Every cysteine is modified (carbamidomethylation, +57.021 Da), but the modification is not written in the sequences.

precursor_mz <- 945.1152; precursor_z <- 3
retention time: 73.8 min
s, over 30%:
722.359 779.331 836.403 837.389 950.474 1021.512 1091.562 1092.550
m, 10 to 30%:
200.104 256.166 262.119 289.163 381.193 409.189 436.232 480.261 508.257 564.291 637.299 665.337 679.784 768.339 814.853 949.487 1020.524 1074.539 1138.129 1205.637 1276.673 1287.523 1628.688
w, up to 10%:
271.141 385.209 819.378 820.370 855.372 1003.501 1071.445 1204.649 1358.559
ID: GFGFVEMSSESEAQAAIAALN(deam)GTQFGGR
Reliability: fairly confident, 95%
Modifications: deamidation on N21; Error: +7.5 ppm; Intensity explained: 77%; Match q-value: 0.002; Protein match: Putative RNA-binding protein RbpA (rbpA, A0A0S4KYE4); Species: Candidatus Nitrospira; Neutral mass: 2832.324 Da; Order not fixed by the main ion series: G1-G3, S9-E10, S11-E12, Q14-A15, G26-R28
Explained peaks: [(200.10, "int(AQ)"), (256.17, "int(AAI)"), (262.12, "b3"), (271.14, "int(AQA)"), (289.16, "y3"), (381.19, "a4"), (409.19, "b4"), (436.23, "y4"), (480.26, "a5"), (508.26, "b5"), (564.29, "y5"), (637.30, "b6"), (665.34, "y6"), (722.36, "y7"), (768.34, "b7"), (819.38, "y8-H2O"), (837.39, "y8"), (855.37, "b8"), (950.47, "y9"), (1003.50, "y10-H2O"), (1021.51, "y10"), (1071.45, "b10"), (1074.54, "y11-H2O"), (1092.55, "y11"), (1205.64, "y12"), (1276.67, "y13"), (1287.52, "b12"), (1358.56, "b13"), (1628.69, "b16")]

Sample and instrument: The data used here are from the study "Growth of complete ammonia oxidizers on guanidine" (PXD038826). The sample was sourced from Candidatus Nitrospira inopinata. The peptides come from proteins digested with trypsin. Run on Q Exactive HF, fragmented with HCD.